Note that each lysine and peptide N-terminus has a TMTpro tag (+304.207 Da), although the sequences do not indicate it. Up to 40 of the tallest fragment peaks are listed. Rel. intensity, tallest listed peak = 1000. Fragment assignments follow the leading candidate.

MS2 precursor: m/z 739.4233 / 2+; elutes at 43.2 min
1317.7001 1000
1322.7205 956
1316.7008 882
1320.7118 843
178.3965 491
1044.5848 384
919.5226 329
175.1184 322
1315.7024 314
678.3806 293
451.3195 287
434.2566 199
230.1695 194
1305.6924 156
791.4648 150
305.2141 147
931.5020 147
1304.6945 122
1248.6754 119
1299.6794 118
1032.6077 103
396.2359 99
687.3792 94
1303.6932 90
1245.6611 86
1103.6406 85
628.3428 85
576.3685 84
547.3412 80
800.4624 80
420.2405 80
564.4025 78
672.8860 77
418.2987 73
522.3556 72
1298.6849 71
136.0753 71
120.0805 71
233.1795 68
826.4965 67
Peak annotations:
| m/z | ion |
|---|---|
| 175.1184 | y1 |
| 305.2141 | cleaved tag |
| 434.2566 | b1 |
| 547.3412 | b2 |
| 678.3806 | b3 |
| 687.3792 | y6 |
| 791.4648 | b4 |
| 800.4624 | y7 |
| 919.5226 | b5 |
| 931.5020 | y8 |
| 1032.6077 | b6 |
| 1044.5848 | y9 |
| 1103.6406 | b7 |
Rank 1: ELMLQLAAER
How sure: very strong
PTMs: only the fixed ones
Chemical formula: C58[13C]7H113N15[15N]2O19S
Precursor error: +1.7 ppm
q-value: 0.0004
Taxon: Saccharomyces cerevisiae

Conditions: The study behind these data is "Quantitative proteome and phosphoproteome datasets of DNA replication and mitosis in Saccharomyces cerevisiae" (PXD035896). Sample source (organism): Saccharomyces cerevisiae. The sample: strain: W303; material: cells; genotype: wild type; medium: YEPD (yeast extract, peptone, glucose); method: TMT isobaric labelling. The enzyme used for digestion was trypsin. The fragmentation method was HCD.